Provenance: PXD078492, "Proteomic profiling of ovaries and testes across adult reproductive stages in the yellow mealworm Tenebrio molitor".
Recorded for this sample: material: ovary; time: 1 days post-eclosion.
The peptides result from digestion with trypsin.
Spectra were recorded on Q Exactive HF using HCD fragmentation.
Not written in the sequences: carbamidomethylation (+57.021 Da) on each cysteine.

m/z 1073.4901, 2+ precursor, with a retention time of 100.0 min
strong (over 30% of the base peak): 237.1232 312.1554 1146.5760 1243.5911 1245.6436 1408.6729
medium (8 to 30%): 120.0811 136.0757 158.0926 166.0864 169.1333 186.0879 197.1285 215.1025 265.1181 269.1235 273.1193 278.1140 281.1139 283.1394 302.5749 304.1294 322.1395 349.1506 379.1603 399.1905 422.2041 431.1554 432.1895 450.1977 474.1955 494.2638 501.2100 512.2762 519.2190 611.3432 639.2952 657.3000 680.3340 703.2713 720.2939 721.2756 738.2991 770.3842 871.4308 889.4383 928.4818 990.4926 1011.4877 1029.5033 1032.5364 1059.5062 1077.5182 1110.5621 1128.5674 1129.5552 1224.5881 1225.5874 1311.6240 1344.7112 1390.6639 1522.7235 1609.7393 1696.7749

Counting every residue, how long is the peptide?
21 residues.

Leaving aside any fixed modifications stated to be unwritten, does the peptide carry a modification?
No modification to report.

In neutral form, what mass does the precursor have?
Subtract 1.00728 from the m/z and multiply the result by 2: 2144.966 Da.

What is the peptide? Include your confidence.
TYGGASSNPSFSTHLTGTVDF
Estimated probability: 99%

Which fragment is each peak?
120.0811 = imm F | 136.0757 = imm Y | 166.0864 = y1 | 186.0879 = int(GGA) | 215.1025 = int(VD) | 237.1232 = a2 | 265.1181 = b2 | 273.1193 = int(GGAS) | 278.1140 = int(YGG) | 281.1139 = y2 | 304.1294 = b3-18 | 322.1395 = b3 | 349.1506 = int(YGGA) | 379.1603 = b4 | 422.2041 = a5 | 432.1895 = b5-18 | 450.1977 = b5 | 519.2190 = b6-18 | 639.2952 = y6 | 657.3000 = int(PSFSTH) | 720.2939 = b8-18 | 721.2756 = b8-17 | 738.2991 = b8 | 871.4308 = y8-18 | 889.4383 = y8 | 990.4926 = y9 | 1059.5062 = y10-18 | 1077.5182 = y10 | 1224.5881 = y11 | 1225.5874 = y11 M+1 | 1311.6240 = y12 | 1390.6639 = y13-18 | 1408.6729 = y13 | 1522.7235 = y14 | 1609.7393 = y15 | 1696.7749 = y16

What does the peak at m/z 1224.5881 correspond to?
The signal at m/z 1224.5881 is annotated y11: the last 11 residues (FSTHLTGTVDF), charge 1+.